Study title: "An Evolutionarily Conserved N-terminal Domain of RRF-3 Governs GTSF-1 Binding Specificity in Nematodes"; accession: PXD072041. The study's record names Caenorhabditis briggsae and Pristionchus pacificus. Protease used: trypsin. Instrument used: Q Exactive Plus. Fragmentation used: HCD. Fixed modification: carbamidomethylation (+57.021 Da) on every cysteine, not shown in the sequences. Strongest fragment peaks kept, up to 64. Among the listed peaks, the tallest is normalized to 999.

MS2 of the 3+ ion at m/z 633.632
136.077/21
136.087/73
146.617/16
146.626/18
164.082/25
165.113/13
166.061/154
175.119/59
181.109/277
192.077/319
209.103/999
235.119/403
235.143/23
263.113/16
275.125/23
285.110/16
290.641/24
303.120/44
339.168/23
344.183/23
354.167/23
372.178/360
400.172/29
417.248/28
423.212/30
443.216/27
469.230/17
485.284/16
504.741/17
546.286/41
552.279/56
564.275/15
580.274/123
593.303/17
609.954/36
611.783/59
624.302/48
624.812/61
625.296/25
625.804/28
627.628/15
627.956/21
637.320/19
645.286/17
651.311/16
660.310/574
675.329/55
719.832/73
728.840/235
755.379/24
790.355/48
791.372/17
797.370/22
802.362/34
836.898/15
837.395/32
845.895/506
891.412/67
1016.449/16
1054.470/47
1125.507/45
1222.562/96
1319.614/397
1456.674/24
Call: AHPHHPPAYTDEELER
How sure: 99%
PTMs: none
Explained intensity: 81%
Bonds covered: 14 of 15
Protein match: Uncharacterized protein (WBGene00112426, A0A2A6CCN8)
Species: Pristionchus pacificus
Peak assignments:
| m/z | ion |
|---|---|
| 175.119 | y1+ |
| 417.248 | y3+ |
| 546.286 | y4+ |
| 675.329 | y5+ |
| 790.355 | y6+ |
| 891.412 | y7+ |
| 1054.470 | y8+ |
| 1125.507 | y9+ |
| 1222.562 | y10+ |
| 611.783 | y10++ |
| 1319.614 | y11+ |
| 660.310 | y11++ |
| 1456.674 | y12+ |
| 728.840 | y12++ |
| 797.370 | y13++ |
| 845.895 | y14++ |
| 609.954 | y15+++ |
| 209.103 | b2+ |
| 443.216 | b4+ |
| 580.274 | b5+ |
| 290.641 | b5++ |
| 339.168 | b6++ |
| 423.212 | b8++ |
| 504.741 | b9++ |
| 651.311 | y11-H2O++ |
| 719.832 | y12-H2O++ |
| 836.898 | y14-H2O++ |
| 181.109 | a2+ |
| 552.279 | a5+ |
| 627.628 | parent-H2O+++ |
| 627.956 | parent-NH3+++ |
| 235.119 | internal HP |
| 275.125 | internal HH |
| 372.178 | internal HPH |
| 469.230 | internal PHHP |
| 637.320 | internal PHHPPA |
| 645.286 | internal PPAYTD |
| 136.077 | immonium Y |